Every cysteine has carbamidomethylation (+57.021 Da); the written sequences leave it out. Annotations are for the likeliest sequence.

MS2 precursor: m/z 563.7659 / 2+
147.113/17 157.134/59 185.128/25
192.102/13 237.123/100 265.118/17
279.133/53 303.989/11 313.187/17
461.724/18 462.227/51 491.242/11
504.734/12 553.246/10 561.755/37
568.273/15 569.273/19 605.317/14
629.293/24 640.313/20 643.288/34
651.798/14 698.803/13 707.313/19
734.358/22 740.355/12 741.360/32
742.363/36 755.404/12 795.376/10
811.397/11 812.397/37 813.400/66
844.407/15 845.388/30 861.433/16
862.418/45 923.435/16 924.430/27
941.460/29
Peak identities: [(147.113, "y1"), (605.317, "y5"), (734.358, "y6"), (862.418, "y7"), (265.118, "b2"), (844.407, "y7-H2O"), (845.388, "y7-NH3"), (504.734, "y8-NH3^2+"), (237.123, "a2")]
Likeliest peptide: TYQESEEIK
Estimated confidence: near certain, 99%
Modifications: none
Chemical formula: C48H75N11O20
Monoisotopic mass: 1125.5190 Da
Share of listed intensity explained: 26%
Bond coverage: 4 of 8
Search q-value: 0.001
Precursor neutral mass: 1125.517 Da
Residues whose order the peaks leave open: T1-Y2, S5-I8
Further peaks fit a co-eluting peptide: ALQATAGNSYK (2+, m/z 562.29): b2 185.128, b3 313.187, y5 568.273, y7 740.355, y8 811.397

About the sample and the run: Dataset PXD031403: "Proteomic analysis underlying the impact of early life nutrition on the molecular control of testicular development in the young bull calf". The sample was taken from Bos taurus. Experimental condition: material: testes parenchyma. The sample was digested using trypsin. Tandem mass spectra were obtained on Q Exactive by means of HCD fragmentation.